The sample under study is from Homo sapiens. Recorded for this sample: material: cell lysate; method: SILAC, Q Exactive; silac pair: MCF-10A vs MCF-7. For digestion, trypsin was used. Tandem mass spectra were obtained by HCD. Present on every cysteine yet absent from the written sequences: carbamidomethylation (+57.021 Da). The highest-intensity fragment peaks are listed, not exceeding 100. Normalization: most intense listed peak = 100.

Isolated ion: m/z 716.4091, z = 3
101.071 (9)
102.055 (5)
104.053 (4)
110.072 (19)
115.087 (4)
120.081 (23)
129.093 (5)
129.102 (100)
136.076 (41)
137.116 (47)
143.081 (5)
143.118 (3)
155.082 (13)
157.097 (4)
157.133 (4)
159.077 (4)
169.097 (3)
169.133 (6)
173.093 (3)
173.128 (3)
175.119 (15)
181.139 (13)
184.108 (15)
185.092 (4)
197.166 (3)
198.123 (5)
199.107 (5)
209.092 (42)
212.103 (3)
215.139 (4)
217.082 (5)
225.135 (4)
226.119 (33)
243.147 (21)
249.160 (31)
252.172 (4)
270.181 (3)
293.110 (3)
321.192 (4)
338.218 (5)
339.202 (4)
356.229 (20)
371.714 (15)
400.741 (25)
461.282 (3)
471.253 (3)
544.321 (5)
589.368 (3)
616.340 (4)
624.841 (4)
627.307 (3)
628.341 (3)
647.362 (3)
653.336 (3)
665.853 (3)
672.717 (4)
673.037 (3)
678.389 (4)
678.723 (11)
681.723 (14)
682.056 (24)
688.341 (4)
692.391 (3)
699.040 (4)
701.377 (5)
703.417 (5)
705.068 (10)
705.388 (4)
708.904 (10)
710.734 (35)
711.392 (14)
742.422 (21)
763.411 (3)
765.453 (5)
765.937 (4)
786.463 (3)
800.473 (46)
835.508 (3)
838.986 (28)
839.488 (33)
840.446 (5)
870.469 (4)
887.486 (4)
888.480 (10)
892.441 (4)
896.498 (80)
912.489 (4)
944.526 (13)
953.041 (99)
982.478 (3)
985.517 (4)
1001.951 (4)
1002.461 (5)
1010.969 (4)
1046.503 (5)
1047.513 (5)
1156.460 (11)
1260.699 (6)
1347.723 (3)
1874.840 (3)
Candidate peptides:
1. NKLDFLRPYTVPNKKGTR | near certain
Mods: none
Formula: C97H159N29O26
Calculated monoisotopic mass: 2146.2011 Da
Precursor mass error: +2.0 ppm
Explained intensity: 50%
Bonds covered: 13 of 17
From protein: Proteasome subunit beta type-7 (PSMB7, Q99436)
Location: 224-241
Fragment assignments: 120.08 immonium F | 136.08 immonium Y | 159.08 int GT | 175.12 y1 | 184.11 int PN-28 | 212.10 int PN | 225.14 b2-18 | 226.12 b2-17 | 243.15 b2 | 338.22 b3-18 | 339.20 b3-17 | 356.23 b3 | 400.74 y7^2 | 461.28 y4 | 471.25 b4 | 589.37 y5 | 624.84 b10^2 | 665.85 b11-17^2 | 678.39 y17^3 | 703.42 y6 | 708.90 y12^2 | 710.73 p-17^3 | 765.45 y13^2 | 800.47 y7 | 838.99 y14^2 | 839.49 y14^2 iso1 | 870.47 b7-17 | 887.49 y15-18^2 | 896.50 y15^2 | 944.53 y16-17^2 | 953.04 y16^2 | 1260.70 y11 | 1347.72 b11